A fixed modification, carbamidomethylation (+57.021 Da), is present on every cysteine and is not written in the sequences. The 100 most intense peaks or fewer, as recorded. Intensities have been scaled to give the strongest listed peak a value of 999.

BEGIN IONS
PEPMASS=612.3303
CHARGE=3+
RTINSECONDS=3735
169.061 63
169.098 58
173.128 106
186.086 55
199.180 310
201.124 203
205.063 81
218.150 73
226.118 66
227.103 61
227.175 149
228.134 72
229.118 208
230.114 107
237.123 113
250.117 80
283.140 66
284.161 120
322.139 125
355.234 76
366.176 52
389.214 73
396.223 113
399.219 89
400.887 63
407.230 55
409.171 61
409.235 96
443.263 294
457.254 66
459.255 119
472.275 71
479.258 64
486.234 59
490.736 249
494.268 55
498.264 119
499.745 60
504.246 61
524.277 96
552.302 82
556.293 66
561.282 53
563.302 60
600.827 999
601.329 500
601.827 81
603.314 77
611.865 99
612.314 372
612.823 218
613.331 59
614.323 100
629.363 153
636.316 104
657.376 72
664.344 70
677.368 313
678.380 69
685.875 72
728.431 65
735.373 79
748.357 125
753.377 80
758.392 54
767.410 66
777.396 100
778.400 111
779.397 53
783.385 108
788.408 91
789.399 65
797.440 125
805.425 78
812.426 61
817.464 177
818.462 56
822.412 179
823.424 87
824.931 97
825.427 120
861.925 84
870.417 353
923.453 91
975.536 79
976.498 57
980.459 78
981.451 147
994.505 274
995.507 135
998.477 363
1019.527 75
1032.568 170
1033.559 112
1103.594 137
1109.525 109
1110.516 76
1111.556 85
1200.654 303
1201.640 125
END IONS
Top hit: ISTYGLPAGGIQPHPQAK
Certainty: almost certain, 99%
Next best: -
Formula: C83H131N23O24
Monoisotopic mass: 1833.9737 Da
Bond coverage: 12 of 17
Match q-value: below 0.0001
Neutral mass: 1833.969 Da
Residues the ladder does not order: I1-S2, G10-I11, P13-H14, P15-Q16, A17-K18
Peak annotations: 218.150 y2, 443.263 y4, 677.368 y6, 805.425 y7, 975.536 y9, 1032.568 y10, 1103.594 y11, 552.302 y11++, 1200.654 y12, 600.827 y12++, 657.376 y13++, 685.875 y14++, 767.410 y15++, 201.124 b2, 563.302 y5-NH3, 788.408 y7-NH3, 284.161 b3-H2O, 504.246 b5-H2O, 173.128 a2, 186.086 int. AGG, 226.118 int. PAG, 228.134 int. GGI, 283.140 int. PAGG, 322.139 int. TYG, 396.223 int. GIQP, 409.171 int. STYG, 601.329 y12++ 13C, 601.827 y12++ 13C2
Another precursor seems to contribute: ILQSFTVDSSK, 2+, precursor 612.83. Ions: 227.175 b2, 355.234 b3, 636.316 y6, 783.385 y7, 870.417 y8, 998.477 y9, 1111.556 y10

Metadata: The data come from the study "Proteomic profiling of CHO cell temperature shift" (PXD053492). The sample material stems from Cricetulus griseus. Sample details: strain: CHO-K1 (monoclonal antibody producing); material: cells; medium: SFM-II; treatment: 37 °C (no shift). The digesting enzyme was trypsin. Measured on Orbitrap Eclipse (HCD).